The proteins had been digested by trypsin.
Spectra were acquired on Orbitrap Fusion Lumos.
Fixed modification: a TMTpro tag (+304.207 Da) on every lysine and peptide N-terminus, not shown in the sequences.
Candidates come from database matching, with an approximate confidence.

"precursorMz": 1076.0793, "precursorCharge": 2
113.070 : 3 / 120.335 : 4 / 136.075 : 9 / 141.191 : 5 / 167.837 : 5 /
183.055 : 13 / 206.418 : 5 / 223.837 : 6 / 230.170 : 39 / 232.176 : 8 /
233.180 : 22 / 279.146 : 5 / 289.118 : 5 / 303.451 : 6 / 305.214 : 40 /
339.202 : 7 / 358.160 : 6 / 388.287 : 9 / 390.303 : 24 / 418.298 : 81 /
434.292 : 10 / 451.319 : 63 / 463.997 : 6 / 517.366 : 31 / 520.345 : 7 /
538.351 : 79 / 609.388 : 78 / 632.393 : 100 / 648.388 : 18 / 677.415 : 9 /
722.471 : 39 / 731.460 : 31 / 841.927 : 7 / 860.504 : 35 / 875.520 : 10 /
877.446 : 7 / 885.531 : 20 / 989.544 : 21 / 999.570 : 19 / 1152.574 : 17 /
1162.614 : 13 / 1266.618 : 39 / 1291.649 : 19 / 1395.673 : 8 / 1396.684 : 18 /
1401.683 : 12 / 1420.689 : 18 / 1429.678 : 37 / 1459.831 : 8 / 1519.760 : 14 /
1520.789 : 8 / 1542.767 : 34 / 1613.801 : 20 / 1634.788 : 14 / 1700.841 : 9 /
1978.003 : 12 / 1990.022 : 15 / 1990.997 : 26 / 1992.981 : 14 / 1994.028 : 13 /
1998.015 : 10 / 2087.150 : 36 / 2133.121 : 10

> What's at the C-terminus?
That is lysine (K).

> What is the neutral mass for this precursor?
Multiplying (m/z − 1.00728) by 2 gives a neutral mass of 2150.144 Da.

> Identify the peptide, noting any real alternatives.
LVDVEEM[+31.9898]NYLASK (0.90)

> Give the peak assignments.
632.39: b3 | 418.30: b1 | 538.35: y2 | 609.39: y3 | 451.32: y1 | 305.21: whole tag | 1266.62: b8 | 722.47: y4 | 1429.68: b9 | 860.50: b5 | 1542.77: b10 | 731.46: b4 | 517.37: b2 | 390.30: a1 | 989.54: b6 | 1613.80: b11 | 885.53: y5 | 999.57: y6 | 1291.65: y8 | 1420.69: y9 | 1152.57: b7 | 1634.79: y11 | 1519.76: y10 | 1162.61: y7 | 1401.68: a9 | 434.29: y1-17 | 1700.84: b12 | 136.08: immonium Y | 520.35: y2-18 | 358.16: int(VEE)

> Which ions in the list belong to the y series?
y1, y2, y3, y4, y5, y6, y7, y8, y9, y10 and y11.

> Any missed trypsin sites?
Count: 0.

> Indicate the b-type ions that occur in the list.
b1, b2, b3, b4, b5, b6, b7, b8, b9, b10, b11 and b12.